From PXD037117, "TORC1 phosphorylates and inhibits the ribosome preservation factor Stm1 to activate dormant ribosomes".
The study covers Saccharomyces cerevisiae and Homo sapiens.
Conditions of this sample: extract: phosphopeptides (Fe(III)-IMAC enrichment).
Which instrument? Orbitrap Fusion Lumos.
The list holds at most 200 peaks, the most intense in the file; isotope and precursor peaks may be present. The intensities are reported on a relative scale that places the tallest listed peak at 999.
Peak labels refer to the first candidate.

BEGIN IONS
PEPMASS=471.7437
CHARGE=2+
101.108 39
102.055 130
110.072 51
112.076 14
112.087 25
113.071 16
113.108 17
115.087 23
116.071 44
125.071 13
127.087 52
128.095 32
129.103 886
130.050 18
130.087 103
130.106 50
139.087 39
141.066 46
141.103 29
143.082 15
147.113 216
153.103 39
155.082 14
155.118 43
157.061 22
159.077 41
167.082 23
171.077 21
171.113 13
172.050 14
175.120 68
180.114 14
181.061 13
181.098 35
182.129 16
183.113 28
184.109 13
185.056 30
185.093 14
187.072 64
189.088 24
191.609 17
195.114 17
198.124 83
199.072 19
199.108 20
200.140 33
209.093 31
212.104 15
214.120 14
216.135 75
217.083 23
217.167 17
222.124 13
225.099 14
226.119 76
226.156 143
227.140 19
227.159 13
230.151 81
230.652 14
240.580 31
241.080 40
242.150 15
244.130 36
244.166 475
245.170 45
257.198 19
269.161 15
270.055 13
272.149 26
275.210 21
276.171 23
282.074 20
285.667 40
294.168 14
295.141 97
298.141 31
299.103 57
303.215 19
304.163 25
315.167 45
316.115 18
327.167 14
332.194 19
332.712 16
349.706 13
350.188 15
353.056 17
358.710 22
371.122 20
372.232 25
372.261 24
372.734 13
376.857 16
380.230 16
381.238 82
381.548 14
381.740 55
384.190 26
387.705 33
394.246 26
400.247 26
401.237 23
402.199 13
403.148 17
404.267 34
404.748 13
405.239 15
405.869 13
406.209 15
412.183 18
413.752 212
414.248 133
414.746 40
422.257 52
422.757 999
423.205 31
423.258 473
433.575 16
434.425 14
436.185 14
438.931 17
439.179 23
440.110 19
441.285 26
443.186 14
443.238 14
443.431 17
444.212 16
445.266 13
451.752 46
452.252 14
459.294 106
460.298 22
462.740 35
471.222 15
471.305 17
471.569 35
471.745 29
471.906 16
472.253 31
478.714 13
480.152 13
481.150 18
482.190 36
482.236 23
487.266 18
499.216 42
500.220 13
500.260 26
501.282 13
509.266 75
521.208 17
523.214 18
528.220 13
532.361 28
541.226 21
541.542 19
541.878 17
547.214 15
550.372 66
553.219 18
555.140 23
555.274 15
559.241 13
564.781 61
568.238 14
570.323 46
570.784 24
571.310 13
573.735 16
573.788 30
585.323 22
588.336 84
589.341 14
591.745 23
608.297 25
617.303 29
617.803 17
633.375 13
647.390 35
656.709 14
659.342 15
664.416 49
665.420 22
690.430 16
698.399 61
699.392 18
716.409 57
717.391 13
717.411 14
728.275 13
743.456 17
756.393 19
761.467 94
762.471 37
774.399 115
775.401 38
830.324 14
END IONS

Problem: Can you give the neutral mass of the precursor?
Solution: The value is 941.473 Da, the product of (m/z − 1.00728) and 2.

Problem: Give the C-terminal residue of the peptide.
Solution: K = lysine.

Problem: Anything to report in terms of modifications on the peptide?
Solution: Yes, this peptide carries phosphorylation on T1.

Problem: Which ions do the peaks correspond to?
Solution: 147.113: y1 +K, 275.210: y2 +K, 550.372: y4 +KF, 664.416: y5 +N, 332.712: y5++, 761.467: y6 +P, 381.238: y6++, 521.208: b4, 129.103: y1-H2O, 130.087: y1-NH3, 257.198: y2-H2O, 404.267: y3-H2O, 532.361: y4-H2O, 647.390: y5-NH3, 181.098: b2-H3PO4, 295.141: b3-H3PO4, 698.399: b6-H3PO4, 349.706: b6-H3PO4++, 422.757: precursor-H3PO4++, 462.740: precursor-H2O++, 471.745: precursor++, 487.266: int(PNKF), 101.108: imm(K), 130.106: y1-H2O isotope, 381.740: y6++ isotope, 423.258: precursor-H3PO4++ isotope, 472.253: precursor++ isotope, 665.420: y5 isotope, 699.392: b6-H3PO4 isotope, 762.471: y6 isotope

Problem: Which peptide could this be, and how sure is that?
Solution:
* T[+79.9663]PNKFKK	99%

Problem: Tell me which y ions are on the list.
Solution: y1, y2, y4, y5 and y6.